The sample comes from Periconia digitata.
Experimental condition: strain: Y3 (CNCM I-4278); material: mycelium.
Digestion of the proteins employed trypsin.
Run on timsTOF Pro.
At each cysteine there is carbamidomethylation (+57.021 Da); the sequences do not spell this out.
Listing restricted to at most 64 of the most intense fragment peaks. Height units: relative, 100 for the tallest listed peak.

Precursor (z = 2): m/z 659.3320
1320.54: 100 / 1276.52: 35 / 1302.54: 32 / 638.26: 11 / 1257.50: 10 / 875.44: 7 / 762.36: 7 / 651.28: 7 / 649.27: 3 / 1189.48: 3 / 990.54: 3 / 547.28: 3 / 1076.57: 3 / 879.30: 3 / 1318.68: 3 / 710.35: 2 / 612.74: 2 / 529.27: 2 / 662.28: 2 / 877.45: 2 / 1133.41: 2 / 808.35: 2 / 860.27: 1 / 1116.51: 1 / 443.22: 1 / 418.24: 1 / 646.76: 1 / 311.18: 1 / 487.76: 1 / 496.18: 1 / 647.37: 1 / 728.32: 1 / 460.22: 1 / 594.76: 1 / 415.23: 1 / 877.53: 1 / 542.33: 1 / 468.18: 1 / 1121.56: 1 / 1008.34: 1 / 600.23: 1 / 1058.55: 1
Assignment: GANSLILDETER
Certainty: 90%
Could also be: none close
Precursor error: -5.9 ppm; Bonds covered: 3 of 11; Protein match: T-complex protein 1 subunit delta (PDIGIT_LOCUS4559, A0A9W4U8Y1); Protein positions: 386-397; Neutral mass: 1316.649 Da
Peak labels:
649.27	y5
762.36	y6
875.44	y7
443.22	b5
1058.55	y9-NH3